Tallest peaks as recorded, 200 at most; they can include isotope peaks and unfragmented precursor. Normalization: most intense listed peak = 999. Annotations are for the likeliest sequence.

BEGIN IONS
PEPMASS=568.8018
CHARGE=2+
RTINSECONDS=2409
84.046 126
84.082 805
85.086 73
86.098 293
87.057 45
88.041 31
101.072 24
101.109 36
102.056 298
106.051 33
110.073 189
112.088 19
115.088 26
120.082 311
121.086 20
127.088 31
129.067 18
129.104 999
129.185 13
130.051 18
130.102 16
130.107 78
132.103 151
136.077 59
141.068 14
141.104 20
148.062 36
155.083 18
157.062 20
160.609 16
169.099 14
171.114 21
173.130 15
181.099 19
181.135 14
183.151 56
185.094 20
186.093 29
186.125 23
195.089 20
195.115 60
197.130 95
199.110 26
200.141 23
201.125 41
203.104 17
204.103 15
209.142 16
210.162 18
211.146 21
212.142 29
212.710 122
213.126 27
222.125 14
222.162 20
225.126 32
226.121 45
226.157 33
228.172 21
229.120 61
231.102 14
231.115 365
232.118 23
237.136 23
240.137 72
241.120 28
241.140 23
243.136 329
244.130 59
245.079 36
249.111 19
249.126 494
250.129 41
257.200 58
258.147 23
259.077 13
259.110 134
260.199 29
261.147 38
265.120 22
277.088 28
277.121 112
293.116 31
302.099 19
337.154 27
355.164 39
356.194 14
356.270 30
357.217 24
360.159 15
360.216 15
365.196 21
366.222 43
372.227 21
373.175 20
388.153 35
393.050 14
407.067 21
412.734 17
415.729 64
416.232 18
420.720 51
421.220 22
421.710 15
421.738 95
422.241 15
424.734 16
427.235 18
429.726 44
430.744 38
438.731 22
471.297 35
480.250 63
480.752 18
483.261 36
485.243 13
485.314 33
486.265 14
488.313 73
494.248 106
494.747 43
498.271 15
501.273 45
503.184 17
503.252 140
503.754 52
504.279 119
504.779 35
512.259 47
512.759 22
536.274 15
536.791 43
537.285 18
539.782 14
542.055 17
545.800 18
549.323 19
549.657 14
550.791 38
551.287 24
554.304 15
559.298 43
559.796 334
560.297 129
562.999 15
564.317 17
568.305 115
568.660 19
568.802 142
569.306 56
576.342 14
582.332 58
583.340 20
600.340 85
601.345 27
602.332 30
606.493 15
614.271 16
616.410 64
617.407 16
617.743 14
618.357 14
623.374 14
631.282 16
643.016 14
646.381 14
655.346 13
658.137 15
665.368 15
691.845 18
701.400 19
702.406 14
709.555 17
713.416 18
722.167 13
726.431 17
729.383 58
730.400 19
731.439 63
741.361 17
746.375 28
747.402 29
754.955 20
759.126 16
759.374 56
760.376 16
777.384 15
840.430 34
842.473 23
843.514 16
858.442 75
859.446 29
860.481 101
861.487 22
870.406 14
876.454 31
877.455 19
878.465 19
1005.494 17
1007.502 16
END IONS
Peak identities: 84.05 (Imm-E-H2O), 84.08 (Imm-K-NH3), 85.09 (Imm-K-NH3+i), 86.10 (Imm-L/I), 88.04 (Imm-D), 101.11 (Imm-K), 102.06 (a1), 120.08 (Imm-F), 121.09 (Imm-F+i), 132.10 (y1), 201.13 (VE-CO internal), 228.17 (KV internal), 229.12 (VE internal), 243.14 (y2-H2O), 244.13 (DK internal), 245.08 (ED internal), 249.13 (a2), 250.13 (a2+i), 257.20 (KK internal), 259.11 (b2-H2O), 261.15 (y2), 277.12 (b2), 355.16 (EDK-H2O internal), 356.27 (KKV internal), 357.22 (y6-H2O²⁺), 360.22 (y3), 366.22 (y6²⁺), 372.23 (DKK internal), 373.18 (EDK internal), 388.15 (b3-H2O), 421.74 (y7-H2O²⁺), 422.24 (y7-H2O²⁺+i), 429.73 (b7-H2O²⁺), 430.74 (y7²⁺), 438.73 (b7²⁺), 471.30 (DKKV internal), 485.31 (KKVE internal), 488.31 (y4), 494.25 (b8-H2O²⁺), 494.75 (b8-H2O²⁺+i), 501.27 (EDKK internal), 503.18 (b4-H2O), 503.25 (b8²⁺), 503.75 (b8²⁺+i), 504.28 (y8²⁺), 504.78 (y8²⁺+i), 559.80 (prec-H2O²⁺), 560.30 (prec-H2O²⁺+i), 568.80 (prec²⁺), 569.31 (prec²⁺+i), 616.41 (y5), 617.41 (y5+i), 631.28 (b5-H2O), 731.44 (y6), 759.37 (b6-H2O), 760.38 (b6-H2O+i), 777.38 (b6), 842.47 (y7-H2O), 858.44 (b7-H2O), 859.45 (b7-H2O+i), 860.48 (y7), 861.49 (y7+i), 876.45 (b7), 877.46 (b7+i), 878.47 (b7+2i), 1005.49 (b8)
Top candidate: EFEDKKVEL
P(correct): 0.99
Monoisotopic mass: 1135.5761 Da
Precursor error: +11.4 ppm
Explained intensity: 54%
Protein match: Sin3 histone deacetylase corepressor complex component SDS3 (SUDS3, Q9H7L9)
Protein's organism: Homo sapiens
Precursor neutral mass: 1135.589 Da
Residues whose order the peaks leave open: none

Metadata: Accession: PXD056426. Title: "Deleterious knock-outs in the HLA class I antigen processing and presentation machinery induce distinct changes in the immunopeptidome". Species sampled: Homo sapiens. HLA-I complexes immunoprecipitated with cross-linked W6/32 antibody from 10^8 cells, C18 desalting, iRT spike-in; Easy-nLC 1200 with 450 mm C18 column, 120 min gradient, Q Exactive HF-X, DDA Top20 and DIA. The sample: strain: HAP1; material: cultured cells; extract: HLA class I immunopeptides (W6/32 immunoprecipitation). The peptides were measured without protease digestion. Fragmentation was carried out by HCD.